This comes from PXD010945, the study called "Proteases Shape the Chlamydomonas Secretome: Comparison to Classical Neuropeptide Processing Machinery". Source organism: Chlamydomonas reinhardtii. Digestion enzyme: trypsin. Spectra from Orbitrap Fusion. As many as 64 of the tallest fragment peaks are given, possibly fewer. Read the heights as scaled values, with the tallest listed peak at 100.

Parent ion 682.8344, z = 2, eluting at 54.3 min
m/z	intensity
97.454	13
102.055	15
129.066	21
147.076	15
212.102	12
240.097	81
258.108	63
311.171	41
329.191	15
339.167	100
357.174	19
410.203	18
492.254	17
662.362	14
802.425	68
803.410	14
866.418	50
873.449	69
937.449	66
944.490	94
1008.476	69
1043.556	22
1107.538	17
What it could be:
- EQVAAGM(+15.99)GIYGPR (confidence 99%)
Modified residues: oxidation on M7
Calculated monoisotopic mass: 1363.6554 Da
Mass error: -0.9 ppm
Intensity explained: 82%
Backbone bonds with an ion: 7 of 12
Precursor neutral mass: 1363.654 Da
Order taken from the database: E1-Q2, G6-M7, G8-I9, G11-R13
Marked peaks:
102.055,a1
129.066,internal AG
240.097,b2-H2O
258.108,b2
329.191,y3
339.167,b3-H2O
357.174,b3
410.203,b4-H2O
492.254,y4
662.362,y6
866.418,y8
873.449,y9-CH4SO
937.449,y9
944.490,y10-CH4SO
1008.476,y10
1043.556,y11-CH4SO
1107.538,y11